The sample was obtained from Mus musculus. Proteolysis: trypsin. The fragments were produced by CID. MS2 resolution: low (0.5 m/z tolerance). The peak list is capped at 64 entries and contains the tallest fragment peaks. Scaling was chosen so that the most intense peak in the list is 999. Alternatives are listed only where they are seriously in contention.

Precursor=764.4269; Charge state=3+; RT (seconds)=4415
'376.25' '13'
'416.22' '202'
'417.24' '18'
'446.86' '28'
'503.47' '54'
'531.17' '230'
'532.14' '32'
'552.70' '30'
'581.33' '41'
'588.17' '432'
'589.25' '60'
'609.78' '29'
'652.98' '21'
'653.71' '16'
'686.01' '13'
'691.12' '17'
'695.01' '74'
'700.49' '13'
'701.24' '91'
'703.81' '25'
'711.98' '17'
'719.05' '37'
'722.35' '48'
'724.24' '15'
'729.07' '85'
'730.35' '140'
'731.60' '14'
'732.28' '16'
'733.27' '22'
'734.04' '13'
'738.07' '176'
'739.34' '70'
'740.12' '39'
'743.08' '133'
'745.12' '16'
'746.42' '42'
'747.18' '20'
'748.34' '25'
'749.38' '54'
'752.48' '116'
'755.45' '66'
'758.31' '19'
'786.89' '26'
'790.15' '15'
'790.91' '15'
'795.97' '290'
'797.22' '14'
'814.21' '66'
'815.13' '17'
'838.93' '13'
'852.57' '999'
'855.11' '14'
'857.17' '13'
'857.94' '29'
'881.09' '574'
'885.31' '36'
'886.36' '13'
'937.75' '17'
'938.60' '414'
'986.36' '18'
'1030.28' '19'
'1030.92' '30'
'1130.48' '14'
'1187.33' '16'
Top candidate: (tmt)-AGHNVIALVGGSTALLGDPSGR
Confidence: firm, 99%
Modified residues: a TMT 6/10/11-plex tag on the N-terminus
Formula: C96[13C]4H168N29[15N]O31
Matched intensity: 73%
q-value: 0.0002
Protein match: Tyrosine--tRNA ligase, mitochondrial (Yars2, Q8BYL4)
Position in protein: 99-120
Fragment ions: b16^2 = 852.57, b17^2 = 881.09, y6 = 588.17, b18^2 = 938.60, b15^2 = 795.97, y5 = 531.17, y4 = 416.22, b14-H2O^2 = 730.35, y7 = 701.24, b14^2 = 739.34, y8 = 814.21, y6 iso1 = 589.25, y9 = 885.31, y5 iso1 = 532.14, b9^2 = 552.70, b11^2 = 609.78, b7^2 = 446.86, b15-H2O^2 = 786.89, b13^2 = 703.81, y4 iso1 = 417.24, y8 iso1 = 815.13, y12 = 1130.48, y9 iso1 = 886.36